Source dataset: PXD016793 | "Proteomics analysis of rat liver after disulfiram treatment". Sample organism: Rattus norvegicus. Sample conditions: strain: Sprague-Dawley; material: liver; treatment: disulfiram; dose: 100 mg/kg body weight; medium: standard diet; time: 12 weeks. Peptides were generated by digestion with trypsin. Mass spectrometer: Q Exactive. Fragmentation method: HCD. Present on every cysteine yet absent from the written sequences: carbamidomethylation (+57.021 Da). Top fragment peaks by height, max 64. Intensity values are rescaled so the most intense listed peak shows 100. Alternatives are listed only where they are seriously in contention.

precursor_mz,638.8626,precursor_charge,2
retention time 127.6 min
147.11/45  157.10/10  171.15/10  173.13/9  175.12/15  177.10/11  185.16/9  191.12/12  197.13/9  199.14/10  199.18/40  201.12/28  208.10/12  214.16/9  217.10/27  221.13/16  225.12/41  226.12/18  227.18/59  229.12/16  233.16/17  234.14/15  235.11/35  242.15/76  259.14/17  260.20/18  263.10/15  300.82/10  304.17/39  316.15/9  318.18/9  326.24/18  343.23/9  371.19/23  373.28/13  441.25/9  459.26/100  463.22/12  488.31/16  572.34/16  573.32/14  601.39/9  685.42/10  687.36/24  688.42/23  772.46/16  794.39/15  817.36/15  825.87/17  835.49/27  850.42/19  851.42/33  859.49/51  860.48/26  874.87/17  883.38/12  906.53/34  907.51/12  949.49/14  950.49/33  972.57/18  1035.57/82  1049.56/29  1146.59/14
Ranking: {"LQEAFSLDLLK": "99%"}
Precursor error: +2.5 ppm; Bond coverage: 9 of 10
Ion assignments: 147.11 = y1, 214.16 = a2, 225.12 = b2-NH3, 242.15 = b2, 260.20 = y2, 316.15 = SLD internal, 371.19 = b3, 373.28 = y3, 463.22 = FSLD internal, 488.31 = y4, 573.32 = y10-H2O++, 601.39 = y5, 688.42 = y6, 835.49 = y7, 906.53 = y8, 1035.57 = y9, 1146.59 = y10-NH3
Probably mixed in: LLVVYPWTQR, charge 2, m/z 637.87; its peaks: 175.12 = y1, 227.18 = b2, 326.24 = b3, 687.36 = y5, 850.42 = y6, 949.49 = y7